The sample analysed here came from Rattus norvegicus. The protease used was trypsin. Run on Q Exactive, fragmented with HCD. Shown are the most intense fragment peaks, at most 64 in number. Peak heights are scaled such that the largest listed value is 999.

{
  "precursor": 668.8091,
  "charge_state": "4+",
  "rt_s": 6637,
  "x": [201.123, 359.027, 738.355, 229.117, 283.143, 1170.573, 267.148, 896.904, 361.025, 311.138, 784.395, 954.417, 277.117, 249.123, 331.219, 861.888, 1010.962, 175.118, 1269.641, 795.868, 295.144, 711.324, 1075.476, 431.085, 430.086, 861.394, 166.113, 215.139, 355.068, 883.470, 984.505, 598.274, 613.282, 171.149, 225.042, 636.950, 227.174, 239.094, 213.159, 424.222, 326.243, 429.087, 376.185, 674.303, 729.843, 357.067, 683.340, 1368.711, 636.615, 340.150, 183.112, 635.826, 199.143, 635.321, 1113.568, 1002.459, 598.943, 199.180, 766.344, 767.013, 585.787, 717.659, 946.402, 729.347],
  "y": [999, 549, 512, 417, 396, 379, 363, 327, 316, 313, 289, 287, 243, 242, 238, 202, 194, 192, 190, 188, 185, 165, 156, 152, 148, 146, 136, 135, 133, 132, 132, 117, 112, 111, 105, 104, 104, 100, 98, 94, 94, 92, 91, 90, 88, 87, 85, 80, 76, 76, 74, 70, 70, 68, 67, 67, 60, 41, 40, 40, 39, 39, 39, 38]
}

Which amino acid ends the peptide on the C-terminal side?
That is arginine (R).

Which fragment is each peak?
175.118 y1, 331.219 y2, 166.113 y2(2+), 613.282 y10(2+), 738.355 y12(2+), 795.868 y13(2+), 861.394 y14(2+), 896.904 y15(2+), 598.274 y15(3+), 954.417 y16(2+), 636.615 y16(3+), 1010.962 y17(2+), 674.303 y17(3+), 1075.476 y18(2+), 766.344 y19(3+), 229.117 b2, 376.185 b3, 729.347 y12-H2O(2+), 729.843 y12-NH3(2+), 201.123 a2, 249.123 FE-CO internal, 267.148 FF-CO internal, 277.117 FE internal, 295.144 FF internal, 636.950 y16(3+) isotope, 861.888 y14(2+) isotope

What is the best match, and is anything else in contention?
DLFFELDAMDHLESFIAECDRR
Posterior probability: 99%
Probable co-eluting peptide: FYLLVVVGETVTEEHLR (3+), giving 311.138 b2, 424.222 b3, 683.340 y5, 784.395 y6, 984.505 y8, 1170.573 y10, 1269.641 y11, 1368.711 y12